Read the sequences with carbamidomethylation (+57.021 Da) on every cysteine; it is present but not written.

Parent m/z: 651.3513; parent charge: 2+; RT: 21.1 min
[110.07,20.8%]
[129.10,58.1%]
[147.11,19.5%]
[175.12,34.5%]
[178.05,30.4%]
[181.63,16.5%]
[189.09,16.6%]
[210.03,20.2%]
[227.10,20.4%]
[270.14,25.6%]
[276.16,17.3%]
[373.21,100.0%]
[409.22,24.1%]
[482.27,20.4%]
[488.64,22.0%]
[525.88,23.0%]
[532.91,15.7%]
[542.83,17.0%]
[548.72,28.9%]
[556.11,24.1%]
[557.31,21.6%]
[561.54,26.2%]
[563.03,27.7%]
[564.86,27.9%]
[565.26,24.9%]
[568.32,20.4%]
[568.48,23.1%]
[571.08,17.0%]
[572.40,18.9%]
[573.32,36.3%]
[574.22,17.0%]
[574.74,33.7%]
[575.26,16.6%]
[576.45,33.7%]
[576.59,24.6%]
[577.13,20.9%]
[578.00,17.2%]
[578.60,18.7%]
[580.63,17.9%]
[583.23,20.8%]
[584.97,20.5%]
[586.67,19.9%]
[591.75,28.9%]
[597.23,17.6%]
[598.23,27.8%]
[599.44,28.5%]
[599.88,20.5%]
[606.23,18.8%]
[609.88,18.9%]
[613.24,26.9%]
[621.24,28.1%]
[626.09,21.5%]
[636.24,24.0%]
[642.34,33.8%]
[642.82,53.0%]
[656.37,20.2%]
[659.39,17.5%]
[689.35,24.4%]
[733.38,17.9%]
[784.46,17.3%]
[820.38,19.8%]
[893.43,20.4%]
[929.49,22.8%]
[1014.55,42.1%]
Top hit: TSVTEKSPVPEK, almost certain, 99%
Calculated mass: 1300.6874 Da
Matched intensity: 26%
Cleavages seen: 8 of 11
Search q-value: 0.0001
Measured neutral mass: 1300.688 Da
Residues whose order the peaks leave open: T1-S2, T4-E5, P8-V9
Ion assignments: 129.10 (y1-H2O), 147.11 (y1), 189.09 (b2), 270.14 (b3-H2O), 276.16 (y2), 373.21 (y3), 557.31 (y10^2+), 642.34 (prec-H2O^2+), 656.37 (y6), 733.38 (b7), 784.46 (y7), 929.49 (b9), 1014.55 (y9)

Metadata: The biological material was derived from Mus musculus. Sample conditions: material: keratinocytes; genotype: Cre-inducible TurboID-MAP3K1 transgenic. Proteins were digested with trypsin. The instrument was Orbitrap Eclipse, and the fragmentation method was HCD.